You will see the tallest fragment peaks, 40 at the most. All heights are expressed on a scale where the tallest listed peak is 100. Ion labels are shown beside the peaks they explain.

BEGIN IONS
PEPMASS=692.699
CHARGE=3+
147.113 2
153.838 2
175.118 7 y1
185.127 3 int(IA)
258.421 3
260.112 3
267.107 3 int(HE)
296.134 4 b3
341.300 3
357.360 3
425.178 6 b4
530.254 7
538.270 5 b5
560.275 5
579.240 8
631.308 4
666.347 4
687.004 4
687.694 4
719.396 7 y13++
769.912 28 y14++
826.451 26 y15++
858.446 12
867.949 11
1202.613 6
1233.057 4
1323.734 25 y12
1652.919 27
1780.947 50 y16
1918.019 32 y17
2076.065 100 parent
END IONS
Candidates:
1. GTHELTNPGIAEVTIRPDR - 90%
Formula: C88H146N28O30
Theoretical neutral mass: 2075.0760 Da
Share of listed intensity explained: 73%
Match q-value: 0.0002
From protein: Guanine nucleotide-binding protein subunit beta-like protein 1 (GNB1L, Q9BYB4)
Measured neutral mass: 2075.075 Da
Order taken from the database: G1-T2, P8-D18

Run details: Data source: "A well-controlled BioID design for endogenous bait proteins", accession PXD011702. The sample derives from Homo sapiens. The peptides result from digestion with trypsin. Spectra from Q Exactive. Peaks come from MaxQuant's processed lists, in which most multiply charged fragments are given as 1+.